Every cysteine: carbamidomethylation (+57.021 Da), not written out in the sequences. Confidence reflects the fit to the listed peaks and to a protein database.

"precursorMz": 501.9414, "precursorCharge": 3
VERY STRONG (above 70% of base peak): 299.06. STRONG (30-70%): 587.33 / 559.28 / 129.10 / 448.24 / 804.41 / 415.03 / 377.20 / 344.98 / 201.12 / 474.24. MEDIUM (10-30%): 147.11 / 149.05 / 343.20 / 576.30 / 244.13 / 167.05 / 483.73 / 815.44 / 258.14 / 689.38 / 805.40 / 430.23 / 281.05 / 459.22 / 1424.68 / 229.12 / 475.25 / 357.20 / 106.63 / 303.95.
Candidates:
* KDVMLLDLQATEK, probability 0.99
Modified residues: none
Chemical formula: C65H114N16O22S
Monoisotopic mass: 1502.8014 Da
Error: +0.6 ppm
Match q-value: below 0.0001
Protein match: PTS system, fructose specific IIABC components (SP_0877, A0A0H2UPH7)
Peak identities:
| m/z | ion |
|---|---|
| 129.10 | y1-H2O |
| 147.11 | y1 |
| 201.12 | internal-LD-CO |
| 229.12 | internal-LD |
| 244.13 | b2 |
| 258.14 | y2-H2O |
| 343.20 | b3 |
| 377.20 | y3 |
| 430.23 | y4-H2O |
| 448.24 | y4 |
| 474.24 | b4 |
| 576.30 | y5 |
| 587.33 | b5 |
| 689.38 | y6 |
| 804.41 | y7 |
| 815.44 | b7 |

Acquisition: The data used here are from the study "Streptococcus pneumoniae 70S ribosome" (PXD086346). Sample: Streptococcus pneumoniae TIGR4. Recorded for this sample: strain: TIGR4; material: purified 70S ribosome; genotype: wild type; extract: in-gel trypsin digest, three gel slices. For digestion, trypsin was used. The spectra were recorded on Q Exactive HF.